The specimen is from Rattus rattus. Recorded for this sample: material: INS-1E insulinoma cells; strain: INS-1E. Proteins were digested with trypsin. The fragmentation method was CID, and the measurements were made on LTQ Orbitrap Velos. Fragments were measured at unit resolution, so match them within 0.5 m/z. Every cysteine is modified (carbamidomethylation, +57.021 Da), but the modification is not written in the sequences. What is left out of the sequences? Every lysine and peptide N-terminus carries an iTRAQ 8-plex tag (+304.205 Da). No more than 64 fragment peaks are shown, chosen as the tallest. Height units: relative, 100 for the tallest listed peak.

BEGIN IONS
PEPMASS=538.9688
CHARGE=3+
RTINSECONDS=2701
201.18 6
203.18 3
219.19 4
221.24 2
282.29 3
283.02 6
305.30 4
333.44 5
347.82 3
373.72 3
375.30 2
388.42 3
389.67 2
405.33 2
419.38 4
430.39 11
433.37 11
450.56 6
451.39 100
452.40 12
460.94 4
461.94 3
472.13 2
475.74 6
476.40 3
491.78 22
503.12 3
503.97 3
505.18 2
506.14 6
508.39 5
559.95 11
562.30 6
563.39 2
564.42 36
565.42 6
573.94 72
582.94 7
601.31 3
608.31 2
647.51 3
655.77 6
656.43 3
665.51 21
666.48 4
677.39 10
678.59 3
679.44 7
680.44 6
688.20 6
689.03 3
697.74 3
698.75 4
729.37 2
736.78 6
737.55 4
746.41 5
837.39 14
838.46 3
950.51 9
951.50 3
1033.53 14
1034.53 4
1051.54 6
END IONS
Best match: QEDCLTLK - confident
Modifications: only the fixed ones | Elemental formula: C55[13C]14H119N17[15N]2O22S | Calculated monoisotopic mass: 1613.8908 Da | Bonds covered: 6 of 7 | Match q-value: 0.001 | Protein match: Poly [ADP-ribose] polymerase (Parp8, F1M9T2) | Position in protein: 414-421
Peak assignments: a1 = 405.33; b1 or y1-H2O = 433.37; y1 = 451.39; y1 isotope = 452.40; b5++ = 475.74; b2 = 562.30; b2 isotope = 563.39; y2 = 564.42; y2 isotope = 565.42; b7-H2O++ = 573.94; y3-H2O = 647.51; y3 = 665.51; y3 isotope = 666.48; b3 = 677.39; b3 isotope = 678.59; b4 = 837.39; b4 isotope = 838.46; b5 = 950.51; b5 isotope = 951.50; b6-H2O = 1033.53; b6 = 1051.54